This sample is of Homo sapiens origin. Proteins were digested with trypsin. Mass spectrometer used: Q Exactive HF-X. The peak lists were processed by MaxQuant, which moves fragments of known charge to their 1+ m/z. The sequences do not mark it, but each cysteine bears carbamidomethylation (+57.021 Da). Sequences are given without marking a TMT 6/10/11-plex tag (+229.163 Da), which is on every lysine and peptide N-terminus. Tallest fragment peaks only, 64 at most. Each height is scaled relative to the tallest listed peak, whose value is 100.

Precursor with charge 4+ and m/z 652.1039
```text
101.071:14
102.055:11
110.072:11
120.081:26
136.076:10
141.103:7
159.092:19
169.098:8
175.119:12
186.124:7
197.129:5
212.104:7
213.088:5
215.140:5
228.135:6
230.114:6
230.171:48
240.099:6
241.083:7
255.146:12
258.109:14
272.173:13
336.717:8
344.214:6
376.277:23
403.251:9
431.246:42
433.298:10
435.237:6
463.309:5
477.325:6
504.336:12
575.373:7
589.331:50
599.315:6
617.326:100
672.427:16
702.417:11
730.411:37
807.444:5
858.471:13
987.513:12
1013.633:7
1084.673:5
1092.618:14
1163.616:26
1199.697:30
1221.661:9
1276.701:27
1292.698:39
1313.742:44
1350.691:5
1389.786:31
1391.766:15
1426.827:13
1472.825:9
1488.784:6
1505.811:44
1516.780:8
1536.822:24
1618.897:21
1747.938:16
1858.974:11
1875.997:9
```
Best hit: GGSWIQEINVAEKNWYPR
Match confidence: very strong
Other possibilities: none
Modifications: only the fixed ones
Formula: C114[13C]8H183N29[15N]2O32
Calculated mass: 2604.3855 Da
Precursor mass error: +0.4 ppm
Bonds covered: 14 of 17
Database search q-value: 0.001
Protein's organism: Homo sapiens
Peak identities: 175.119 y1; 272.173 y2; 435.237 y3; 1092.618 y6; 1221.661 y7; 1292.698 y8; 1391.766 y9; 1505.811 y10; 1618.897 y11; 1747.938 y12; 1875.997 y13; 344.214 b2; 431.246 b3; 617.326 b4; 730.411 b5; 858.471 b6; 987.513 b7; 255.146 y2-17; 1488.784 y10-17; 1858.974 y13-17; 599.315 b4-18; 403.251 a3; 589.331 a4; 702.417 a5; 228.135 int(IN); 230.114 int(QE-28); 240.099 int(QE-18); 258.109 int(QE); 101.071 Q immonium; 102.055 E immonium; 136.076 Y immonium; 159.092 W immonium; 230.171 cleaved tag